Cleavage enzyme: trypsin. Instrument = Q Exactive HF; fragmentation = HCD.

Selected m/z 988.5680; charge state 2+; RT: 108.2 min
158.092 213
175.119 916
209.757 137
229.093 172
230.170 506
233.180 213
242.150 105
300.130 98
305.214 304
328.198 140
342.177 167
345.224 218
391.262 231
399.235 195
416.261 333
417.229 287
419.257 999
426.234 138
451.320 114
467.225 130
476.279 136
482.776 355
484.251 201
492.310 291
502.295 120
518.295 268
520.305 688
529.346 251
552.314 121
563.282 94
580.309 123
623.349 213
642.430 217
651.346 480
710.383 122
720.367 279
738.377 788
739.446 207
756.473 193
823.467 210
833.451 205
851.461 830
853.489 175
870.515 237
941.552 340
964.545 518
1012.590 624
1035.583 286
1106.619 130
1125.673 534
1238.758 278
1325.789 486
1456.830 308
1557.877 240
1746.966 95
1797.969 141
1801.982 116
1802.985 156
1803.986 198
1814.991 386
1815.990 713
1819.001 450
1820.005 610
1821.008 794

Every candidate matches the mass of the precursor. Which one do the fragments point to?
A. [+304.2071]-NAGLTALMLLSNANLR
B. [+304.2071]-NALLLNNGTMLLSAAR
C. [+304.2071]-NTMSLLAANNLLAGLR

Answer: C
Match counts for b and y ions: 4 for A, 4 for B and 22 for C.

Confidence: very strong
Assignments:
b1	419.26
y1	175.12
b5	851.46
b4	738.38
b2	520.31
y10	1012.59
y11	1125.67
b6	964.55
y13	1325.79
b3	651.35
y9	941.55
y4	416.26
y14	1456.83
intact tag	305.21
a2	492.31
b7	1035.58
b4-H2O	720.37
y12	1238.76
y5	529.35
y15	1557.88
y8	870.52
a1	391.26
y3	345.22
y6	642.43
a3	623.35
y1-NH3	158.09
a5	823.47
y7-NH3	739.45
b5-H2O	833.45
y4-NH3	399.24
y7	756.47
y8-NH3	853.49
int(NN)	229.09
int(NNL)	342.18
y3-NH3	328.20
b8	1106.62
a4	710.38
b2-H2O	502.30
int(LAG)	242.15
int(ANN)	300.13